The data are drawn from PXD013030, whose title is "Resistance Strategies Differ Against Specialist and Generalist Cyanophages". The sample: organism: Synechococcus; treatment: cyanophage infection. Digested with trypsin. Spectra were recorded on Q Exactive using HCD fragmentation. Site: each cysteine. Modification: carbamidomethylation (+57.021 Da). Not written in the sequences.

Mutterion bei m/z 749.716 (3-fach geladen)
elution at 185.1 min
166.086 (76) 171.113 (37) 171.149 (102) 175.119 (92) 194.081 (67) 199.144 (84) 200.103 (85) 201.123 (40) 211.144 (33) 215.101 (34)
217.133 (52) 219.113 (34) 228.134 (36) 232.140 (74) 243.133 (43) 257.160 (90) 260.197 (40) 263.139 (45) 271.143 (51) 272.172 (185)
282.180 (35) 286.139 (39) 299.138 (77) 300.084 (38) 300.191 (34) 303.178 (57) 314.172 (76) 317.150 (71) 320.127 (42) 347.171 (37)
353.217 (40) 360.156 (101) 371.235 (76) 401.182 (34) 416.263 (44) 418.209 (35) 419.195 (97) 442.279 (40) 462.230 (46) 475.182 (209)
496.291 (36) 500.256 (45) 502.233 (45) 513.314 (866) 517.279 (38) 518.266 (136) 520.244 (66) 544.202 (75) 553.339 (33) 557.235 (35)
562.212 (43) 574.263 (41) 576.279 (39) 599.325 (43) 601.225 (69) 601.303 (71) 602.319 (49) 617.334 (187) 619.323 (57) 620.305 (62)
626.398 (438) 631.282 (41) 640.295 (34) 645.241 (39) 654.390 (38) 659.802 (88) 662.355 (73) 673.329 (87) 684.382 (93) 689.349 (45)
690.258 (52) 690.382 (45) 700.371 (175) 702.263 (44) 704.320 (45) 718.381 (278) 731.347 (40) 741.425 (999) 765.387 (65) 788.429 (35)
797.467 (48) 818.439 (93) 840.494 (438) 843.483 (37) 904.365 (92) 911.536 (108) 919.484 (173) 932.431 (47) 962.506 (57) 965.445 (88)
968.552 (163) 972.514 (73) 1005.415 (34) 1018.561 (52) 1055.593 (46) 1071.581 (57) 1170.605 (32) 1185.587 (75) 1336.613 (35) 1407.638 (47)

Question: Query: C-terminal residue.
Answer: R, that is, arginine.

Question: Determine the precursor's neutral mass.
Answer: 2246.126 Da, from (m/z − 1.00728) × 3.

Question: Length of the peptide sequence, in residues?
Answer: Residue count: 22.

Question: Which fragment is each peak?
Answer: 741.425 y7 | 513.314 y5 | 626.398 y6 | 840.494 y8 | 718.381 b7 | 475.182 int. PFDD | 617.334 b6 | 700.371 b7-H2O | 968.552 y10 | 518.266 b5 | 911.536 y9 | 171.149 a2 | 360.156 int. PFD | 419.195 int. VTAM(ox) | 175.119 y1 | 257.160 y5++ | 199.144 b2 | 232.140 y2 | 765.387 y15++ | 962.506 b9 | 303.178 y3 | 1407.638 b14 | 1055.593 y11 | 690.382 a7 | 500.256 b5-H2O | 416.263 y4 | 599.325 b6-H2O | 562.212 int. PFDDS | 320.127 int. TAM(ox) | 353.217 b4-H2O | 201.123 int. VT | 286.139 int. AVD | 171.113 int. AV | 228.134 int. GAV | 496.291 y5-NH3 | 282.180 b3-H2O | 1336.613 b13 | 300.191 b3 | 215.101 int. VD | 553.339 b6-CH4SO | 211.144 int. LP | 1170.605 y12

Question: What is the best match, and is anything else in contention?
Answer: VVTAM(ox)VTPFDDSGAVDLPLAGR
Estimated probability: 0.99

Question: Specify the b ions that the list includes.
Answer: b2, b3, b5, b6, b7, b9, b13 and b14.

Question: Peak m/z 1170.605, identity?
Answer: The m/z 1170.605 peak is y12, meaning the last 12 residues (DSGAVDLPLAGR), charge 1+.

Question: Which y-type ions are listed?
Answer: y1, y2, y3, y4, y5, y6, y7, y8, y9, y10, y11, y12 and y15.

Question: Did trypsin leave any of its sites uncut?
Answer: No site was missed.